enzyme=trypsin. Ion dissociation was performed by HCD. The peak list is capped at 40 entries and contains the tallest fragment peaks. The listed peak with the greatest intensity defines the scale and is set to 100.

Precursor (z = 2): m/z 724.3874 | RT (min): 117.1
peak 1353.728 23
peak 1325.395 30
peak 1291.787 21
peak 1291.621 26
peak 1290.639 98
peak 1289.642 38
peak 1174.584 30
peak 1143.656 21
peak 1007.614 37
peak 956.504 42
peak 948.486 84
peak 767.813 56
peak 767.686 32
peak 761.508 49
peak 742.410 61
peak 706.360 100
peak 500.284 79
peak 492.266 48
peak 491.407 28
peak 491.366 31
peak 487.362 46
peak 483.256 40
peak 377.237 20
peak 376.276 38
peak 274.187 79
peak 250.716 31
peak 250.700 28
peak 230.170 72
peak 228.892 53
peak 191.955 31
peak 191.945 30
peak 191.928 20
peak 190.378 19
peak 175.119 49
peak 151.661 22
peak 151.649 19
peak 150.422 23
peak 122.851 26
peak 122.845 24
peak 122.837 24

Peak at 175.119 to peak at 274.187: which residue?
Spacing 99.068 -> valine (V), residue mass 99.068.

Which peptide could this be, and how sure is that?
(+229.16)-FDVDLEPEVR, probability 99%

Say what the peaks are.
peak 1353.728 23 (n/a)
peak 1325.395 30 (n/a)
peak 1291.787 21 (n/a)
peak 1291.621 26 (n/a)
peak 1290.639 98 (n/a)
peak 1289.642 38 (n/a)
peak 1174.584 30 (b8)
peak 1143.656 21 (n/a)
peak 1007.614 37 (n/a)
peak 956.504 42 (y8)
peak 948.486 84 (b6)
peak 767.813 56 (n/a)
peak 767.686 32 (n/a)
peak 761.508 49 (n/a)
peak 742.410 61 (y6)
peak 706.360 100 (b4)
peak 500.284 79 (y4)
peak 492.266 48 (b2)
peak 491.407 28 (n/a)
peak 491.366 31 (n/a)
peak 487.362 46 (n/a)
peak 483.256 40 (y4-NH3)
peak 377.237 20 (b1)
peak 376.276 38 (n/a)
peak 274.187 79 (y2)
peak 250.716 31 (n/a)
peak 250.700 28 (n/a)
peak 230.170 72 (tag ion)
peak 228.892 53 (n/a)
peak 191.955 31 (n/a)
peak 191.945 30 (n/a)
peak 191.928 20 (n/a)
peak 190.378 19 (n/a)
peak 175.119 49 (y1)
peak 151.661 22 (n/a)
peak 151.649 19 (n/a)
peak 150.422 23 (n/a)
peak 122.851 26 (n/a)
peak 122.845 24 (n/a)
peak 122.837 24 (n/a)